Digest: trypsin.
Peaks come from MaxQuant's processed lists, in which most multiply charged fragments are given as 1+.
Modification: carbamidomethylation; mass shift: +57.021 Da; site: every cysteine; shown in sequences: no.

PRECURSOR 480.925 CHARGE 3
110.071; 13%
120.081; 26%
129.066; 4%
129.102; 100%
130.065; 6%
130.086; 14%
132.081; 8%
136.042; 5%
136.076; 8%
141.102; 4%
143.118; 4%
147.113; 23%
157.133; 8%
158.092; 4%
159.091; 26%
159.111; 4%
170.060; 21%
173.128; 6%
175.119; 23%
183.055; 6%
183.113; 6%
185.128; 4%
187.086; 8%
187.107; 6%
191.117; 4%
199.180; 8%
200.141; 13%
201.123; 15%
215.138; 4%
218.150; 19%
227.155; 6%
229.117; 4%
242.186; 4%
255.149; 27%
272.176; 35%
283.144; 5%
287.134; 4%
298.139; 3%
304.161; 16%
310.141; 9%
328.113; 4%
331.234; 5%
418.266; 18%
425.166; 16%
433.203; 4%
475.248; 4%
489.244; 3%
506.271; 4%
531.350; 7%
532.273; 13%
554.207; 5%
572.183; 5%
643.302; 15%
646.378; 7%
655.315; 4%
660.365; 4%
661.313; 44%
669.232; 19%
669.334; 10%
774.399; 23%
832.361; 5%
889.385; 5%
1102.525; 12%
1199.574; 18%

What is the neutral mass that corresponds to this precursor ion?
Neutral mass: 1439.753 Da; formula: (m/z − 1.00728) × 3.

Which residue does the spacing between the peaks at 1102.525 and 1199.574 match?
The gap amounts to 97.049; the matching residue is proline (P) at residue mass 97.053.

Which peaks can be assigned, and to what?
147.113 [y1 +K]; 218.150 [y2 +A]; 331.234 [y3 +L]; 418.266 [y4 +S]; 531.350 [y5 +I]; 646.378 [y6 +D]; 1102.525 [y10]; 1199.574 [y11 +P]; 242.186 [b2 +IK]; 129.102 [y1-H2O]; 130.086 [y1-NH3]; 200.141 [y2-H2O]; 201.123 [y2-NH3]; 475.248 [precursor-NH3(3+)]

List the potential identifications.
IKPPDDEDISLAK, probability 0.99

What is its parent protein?
Zinc finger CCCH-type with G patch domain-containing protein (SFRICE_008813, A0A2H1WAK1, Spodoptera frugiperda), residues 225 to 237 (not unique: other genes encoding it, 1).

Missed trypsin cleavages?
There are none.